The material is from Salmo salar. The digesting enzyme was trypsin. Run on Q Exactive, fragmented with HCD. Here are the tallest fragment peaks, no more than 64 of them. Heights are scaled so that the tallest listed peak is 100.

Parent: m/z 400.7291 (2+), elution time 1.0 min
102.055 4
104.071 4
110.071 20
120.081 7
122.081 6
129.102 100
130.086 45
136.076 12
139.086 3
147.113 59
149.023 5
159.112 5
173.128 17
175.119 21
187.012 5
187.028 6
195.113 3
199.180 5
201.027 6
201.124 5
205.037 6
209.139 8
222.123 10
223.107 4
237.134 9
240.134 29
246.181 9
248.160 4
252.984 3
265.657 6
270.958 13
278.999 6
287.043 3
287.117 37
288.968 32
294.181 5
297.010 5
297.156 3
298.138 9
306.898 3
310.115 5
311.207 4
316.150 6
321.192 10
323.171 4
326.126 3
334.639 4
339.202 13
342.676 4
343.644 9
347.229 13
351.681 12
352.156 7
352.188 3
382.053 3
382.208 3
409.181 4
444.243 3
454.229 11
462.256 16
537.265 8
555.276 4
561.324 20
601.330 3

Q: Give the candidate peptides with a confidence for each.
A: [Gln->pyro-Glu]-QKVDTVK
Est. probability: 99%

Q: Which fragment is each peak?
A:
y1-H2O	129.10
y1	147.11
y1-NH3	130.09
b2	240.13
y5	561.32
y4	462.26
y3	347.23
b3	339.20
b4	454.23
b3-H2O	321.19
b2-H2O	222.12
int VDT-H2O	298.14
y2	246.18
b5-H2O	537.27
int VDT	316.15
b5	555.28
a3	311.21
b2-NH3	223.11
y4-H2O	444.24

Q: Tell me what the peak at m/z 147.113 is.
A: Assignment for m/z 147.113: y1, i.e. the last residue (K), charge 1+.

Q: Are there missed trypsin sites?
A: Yes, 1: after K2.